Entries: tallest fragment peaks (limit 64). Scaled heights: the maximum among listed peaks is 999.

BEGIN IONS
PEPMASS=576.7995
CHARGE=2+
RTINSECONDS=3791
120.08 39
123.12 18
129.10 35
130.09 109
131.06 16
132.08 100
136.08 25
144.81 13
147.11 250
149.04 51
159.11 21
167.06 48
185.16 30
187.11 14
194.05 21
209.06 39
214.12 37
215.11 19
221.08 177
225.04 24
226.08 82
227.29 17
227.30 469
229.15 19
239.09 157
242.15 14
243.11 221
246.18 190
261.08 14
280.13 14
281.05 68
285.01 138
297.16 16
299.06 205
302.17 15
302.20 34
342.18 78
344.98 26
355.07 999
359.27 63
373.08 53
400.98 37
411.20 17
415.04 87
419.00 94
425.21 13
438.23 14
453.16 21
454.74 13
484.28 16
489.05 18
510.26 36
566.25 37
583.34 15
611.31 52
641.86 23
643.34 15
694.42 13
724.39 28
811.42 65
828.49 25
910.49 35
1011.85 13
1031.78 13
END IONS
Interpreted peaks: {"147.11": "y1 +K", "246.18": "y2 +V", "359.27": "y3 +L", "510.26": "y4 +C[+47.9847]", "611.31": "y5 +T", "724.39": "y6 +L", "811.42": "y7 +S", "910.49": "y8 +V", "243.11": "b2 +NQ", "342.18": "b3 +V", "643.34": "b6 +SLT", "129.10": "y1-H2O", "130.09": "y1-NH3", "229.15": "y2-NH3", "297.16": "y5-H2O^2", "226.08": "b2-NH3", "411.20": "b4-H2O", "215.11": "a2", "302.17": "SLT internal", "453.16": "SLTC[+47.9847] internal"}
Potential peptides:
* NQVSLTC[+47.9847]LVK, probability 0.90
PTMs: trioxidation on C7
Chemical formula: C47H85N13O18S
Calculated monoisotopic mass: 1151.5856 Da
Precursor error: -1.0 ppm
Intensity explained: 29%
Cleavages seen: 8 of 9
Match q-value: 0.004
Order not shown by the fragments: N1-Q2

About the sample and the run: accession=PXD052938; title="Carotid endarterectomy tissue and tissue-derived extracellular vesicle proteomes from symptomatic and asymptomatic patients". The specimen is from Homo sapiens. Proteolysis: trypsin. The instrument was Orbitrap Exploris 480, and the fragmentation method was HCD.